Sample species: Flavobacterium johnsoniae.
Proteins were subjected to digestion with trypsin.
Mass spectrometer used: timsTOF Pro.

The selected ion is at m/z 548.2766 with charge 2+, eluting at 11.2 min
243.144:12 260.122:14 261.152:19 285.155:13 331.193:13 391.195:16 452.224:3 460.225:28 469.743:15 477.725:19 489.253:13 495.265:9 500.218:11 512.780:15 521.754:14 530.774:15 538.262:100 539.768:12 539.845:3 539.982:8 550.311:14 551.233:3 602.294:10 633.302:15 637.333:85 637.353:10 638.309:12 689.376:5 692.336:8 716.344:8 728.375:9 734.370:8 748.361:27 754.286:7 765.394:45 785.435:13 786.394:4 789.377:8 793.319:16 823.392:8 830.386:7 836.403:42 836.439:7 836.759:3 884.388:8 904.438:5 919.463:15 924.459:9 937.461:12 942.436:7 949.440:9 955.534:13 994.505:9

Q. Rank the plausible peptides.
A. TGTAQVNYGGK
Est. probability: 99%

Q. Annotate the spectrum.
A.
- 243.144: y(3)-18
- 260.122: b(3)
- 261.152: y(3)
- 538.262: y(5)
- 539.768: prec-17(2+)
- 637.333: y(6)
- 748.361: y(7)-17
- 765.394: y(7)
- 836.439: y(8)
- 919.463: y(9)-18
- 937.461: y(9)
- 949.440: b(10)
- 994.505: y(10)

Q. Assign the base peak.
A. m/z 538.262 is labelled y(5), which refers to the last 5 residues (NYGGK), charge 1+.

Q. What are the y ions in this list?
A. y3, y5, y6, y7, y8, y9 and y10.

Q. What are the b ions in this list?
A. b3 and b10.

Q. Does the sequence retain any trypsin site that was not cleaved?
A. There are none.